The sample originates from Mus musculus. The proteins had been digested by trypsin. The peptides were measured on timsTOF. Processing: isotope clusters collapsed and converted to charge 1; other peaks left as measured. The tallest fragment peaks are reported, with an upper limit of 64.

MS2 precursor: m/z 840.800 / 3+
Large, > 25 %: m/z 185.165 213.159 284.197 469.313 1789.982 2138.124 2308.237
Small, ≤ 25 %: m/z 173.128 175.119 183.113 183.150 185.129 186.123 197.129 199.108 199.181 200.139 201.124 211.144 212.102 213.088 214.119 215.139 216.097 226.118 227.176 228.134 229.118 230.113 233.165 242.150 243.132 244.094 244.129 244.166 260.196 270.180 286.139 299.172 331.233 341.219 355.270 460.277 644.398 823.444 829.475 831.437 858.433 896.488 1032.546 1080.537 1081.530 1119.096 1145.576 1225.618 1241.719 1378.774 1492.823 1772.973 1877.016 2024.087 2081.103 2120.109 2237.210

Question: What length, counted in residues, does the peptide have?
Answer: It contains 25 residues.

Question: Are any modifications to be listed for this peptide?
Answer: Nope.

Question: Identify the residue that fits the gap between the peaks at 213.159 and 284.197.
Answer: The gap equals 71.038 and corresponds to alanine (A), which has a residue mass of 71.037.

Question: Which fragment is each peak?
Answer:
m/z 173.128: int TV-CO
m/z 183.113: int TV-H2O
m/z 185.129: int AI
m/z 185.165: a2
m/z 186.123: int VN-CO
m/z 199.108: int PT
m/z 199.181: int LL-CO
m/z 200.139: int LN-CO
m/z 201.124: int TV
m/z 213.159: b2
m/z 214.119: int VN
m/z 215.139: int EL-CO
m/z 227.176: int LL
m/z 228.134: int LN
m/z 243.132: int EL
m/z 260.196: y2
m/z 270.180: int VAV
m/z 284.197: b3
m/z 286.139: int SPT
m/z 299.172: int LNA
m/z 331.233: y3
m/z 341.219: int LLN
m/z 460.277: y4
m/z 644.398: y6
m/z 829.475: y8
m/z 1032.546: y20-NH3^2+
m/z 1119.096: y22^2+
m/z 1241.719: y12
m/z 1378.774: y13
m/z 1492.823: y14
m/z 1772.973: y17-NH3
m/z 1789.982: y17
m/z 1877.016: b19
m/z 2024.087: y19
m/z 2081.103: y20
m/z 2120.109: y21-H2O
m/z 2138.124: y21
m/z 2237.210: y22
m/z 2308.237: y23

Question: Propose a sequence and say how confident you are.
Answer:
1) LVAVGGFSPTVNHGELLNAAIEALK - confident

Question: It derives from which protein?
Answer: CDKN2A-interacting protein (Cdkn2aip, Q8BI72), residues 434 to 458.